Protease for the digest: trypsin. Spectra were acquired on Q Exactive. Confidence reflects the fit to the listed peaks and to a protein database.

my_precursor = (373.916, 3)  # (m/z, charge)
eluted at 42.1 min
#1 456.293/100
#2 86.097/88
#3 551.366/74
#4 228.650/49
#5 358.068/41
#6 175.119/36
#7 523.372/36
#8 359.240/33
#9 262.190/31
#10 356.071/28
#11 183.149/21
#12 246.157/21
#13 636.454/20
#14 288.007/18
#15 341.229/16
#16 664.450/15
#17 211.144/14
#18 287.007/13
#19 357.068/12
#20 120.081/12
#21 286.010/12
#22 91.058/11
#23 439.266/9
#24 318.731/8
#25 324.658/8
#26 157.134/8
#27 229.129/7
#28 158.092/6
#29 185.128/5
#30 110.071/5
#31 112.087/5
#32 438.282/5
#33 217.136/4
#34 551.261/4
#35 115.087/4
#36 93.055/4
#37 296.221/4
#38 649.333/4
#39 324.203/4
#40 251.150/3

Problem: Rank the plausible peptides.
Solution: ALRPLLPLAR 99%

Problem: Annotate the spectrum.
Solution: imm(L/I) at 86.097, imm(R-NH3) at 112.087, a2 at 157.134, y1-NH3 at 158.092, y1 at 175.119, int(PL-CO) at 183.149, b2 at 185.128, int(PL) at 211.144, y4²⁺ at 228.650, y2-NH3 at 229.129, y2 at 246.157, b3-NH3 at 324.203, b3 at 341.229, y3 at 359.240, b4 at 438.282, y4-NH3 at 439.266, y4 at 456.293, a5 at 523.372, b5 at 551.366, a6 at 636.454, b6 at 664.450

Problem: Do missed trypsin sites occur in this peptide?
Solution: Count: 0.

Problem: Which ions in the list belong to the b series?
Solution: b2, b3, b4, b5 and b6.